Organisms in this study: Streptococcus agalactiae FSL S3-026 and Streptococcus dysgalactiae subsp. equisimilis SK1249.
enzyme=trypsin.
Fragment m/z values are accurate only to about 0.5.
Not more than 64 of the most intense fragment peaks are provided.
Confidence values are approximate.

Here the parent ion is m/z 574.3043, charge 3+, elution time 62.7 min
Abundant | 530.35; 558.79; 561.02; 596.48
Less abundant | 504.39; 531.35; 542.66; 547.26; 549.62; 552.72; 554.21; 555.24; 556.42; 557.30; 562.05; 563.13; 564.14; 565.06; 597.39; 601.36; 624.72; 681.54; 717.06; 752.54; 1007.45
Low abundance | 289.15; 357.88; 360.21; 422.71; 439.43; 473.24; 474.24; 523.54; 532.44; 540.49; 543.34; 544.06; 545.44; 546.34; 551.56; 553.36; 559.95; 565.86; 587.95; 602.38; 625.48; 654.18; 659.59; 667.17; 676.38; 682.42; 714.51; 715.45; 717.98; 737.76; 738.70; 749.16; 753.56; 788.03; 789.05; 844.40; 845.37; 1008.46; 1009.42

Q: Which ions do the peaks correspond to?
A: y3 (289.15), y4 (360.21), y5 (473.24), y6 (530.35), y7 (601.36), y8 (714.51), y8++ (357.88), y9++ (439.43), y11++ (523.54), b5 (547.26), b6 (676.38), b8 (844.40), b8++ (422.71), b9 (1007.45), b9++ (504.39), b10++ (561.02), b11++ (596.48), b12++ (624.72), b13++ (681.54), b14++ (717.06), b15++ (752.54), b16++ (788.03), y6 isotope (531.35), y7 isotope (602.38), y8 isotope (715.45), b8 isotope (845.37), b9 isotope (1008.46)

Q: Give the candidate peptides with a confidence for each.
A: VFADNEPAYLAGIAAAK [high, 99%]

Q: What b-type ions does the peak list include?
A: b5, b6, b8, b9, b10, b11, b12, b13, b14, b15 and b16.

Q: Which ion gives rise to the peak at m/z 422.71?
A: The annotation at m/z 422.71 is b8++, which stands for the first 8 residues (VFADNEPA), charge 2+.

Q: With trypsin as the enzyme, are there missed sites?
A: There are none.

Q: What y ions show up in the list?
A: y3, y4, y5, y6, y7, y8, y9 and y11.